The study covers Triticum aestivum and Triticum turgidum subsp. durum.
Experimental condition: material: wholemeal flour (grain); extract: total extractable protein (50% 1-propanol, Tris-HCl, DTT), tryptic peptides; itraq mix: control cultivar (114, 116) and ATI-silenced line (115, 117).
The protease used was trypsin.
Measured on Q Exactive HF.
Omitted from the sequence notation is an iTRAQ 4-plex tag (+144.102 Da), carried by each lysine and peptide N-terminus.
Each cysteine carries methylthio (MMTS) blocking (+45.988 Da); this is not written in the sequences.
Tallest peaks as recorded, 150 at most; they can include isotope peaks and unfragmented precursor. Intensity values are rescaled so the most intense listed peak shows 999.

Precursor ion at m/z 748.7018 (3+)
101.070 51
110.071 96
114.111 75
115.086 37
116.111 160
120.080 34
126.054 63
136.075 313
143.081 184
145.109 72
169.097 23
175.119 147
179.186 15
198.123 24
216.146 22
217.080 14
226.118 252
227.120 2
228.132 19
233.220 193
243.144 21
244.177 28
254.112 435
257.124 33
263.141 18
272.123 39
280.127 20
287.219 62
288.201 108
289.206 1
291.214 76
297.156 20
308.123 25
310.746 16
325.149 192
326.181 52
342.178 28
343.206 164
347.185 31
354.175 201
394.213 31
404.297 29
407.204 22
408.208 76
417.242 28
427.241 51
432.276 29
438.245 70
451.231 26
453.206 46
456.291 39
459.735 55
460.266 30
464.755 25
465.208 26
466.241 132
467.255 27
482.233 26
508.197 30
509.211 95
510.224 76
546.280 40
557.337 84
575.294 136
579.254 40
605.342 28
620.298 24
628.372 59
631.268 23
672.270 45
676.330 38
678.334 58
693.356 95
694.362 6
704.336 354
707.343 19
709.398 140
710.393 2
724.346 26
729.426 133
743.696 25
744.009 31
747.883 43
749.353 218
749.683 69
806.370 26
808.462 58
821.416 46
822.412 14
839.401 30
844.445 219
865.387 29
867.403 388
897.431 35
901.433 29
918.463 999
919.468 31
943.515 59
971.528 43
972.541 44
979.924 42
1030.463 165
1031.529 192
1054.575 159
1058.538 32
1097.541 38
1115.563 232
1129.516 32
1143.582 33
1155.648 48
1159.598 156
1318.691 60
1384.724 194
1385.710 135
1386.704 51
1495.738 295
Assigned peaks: 175.119 is y1, 343.206 is y3, 456.291 is y4, 557.337 is y5, 628.372 is y6, 729.426 is y7, 844.445 is y8, 943.515 is y9, 1058.538 is y10, 1115.563 is y11, 216.146 is b1, 347.185 is b2, 460.266 is b3, 575.294 is b4, 704.336 is b5, 867.403 is b6, 1030.463 is b7, 1129.516 is b8, 326.181 is y3-NH3, 1097.541 is y11-H2O, 432.276 is a3, 839.401 is a6, 272.123 is internal VGD, 136.075 is imm(Y), 145.109 is intact tag, 114.111 is reporter ion, 116.111 is reporter ion
Assignment: AMLDEYYVGDVDTATIPAR - very high
Mods: only the fixed ones; Elemental formula: C96[13C]3H154N23[15N]O33S; Calculated monoisotopic mass: 2243.0902 Da; Intensity explained: 31%; Cleavages seen: 17 of 18; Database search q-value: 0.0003; Precursor neutral mass: 2243.084 Da; Order not fixed by the main ion series: P17-A18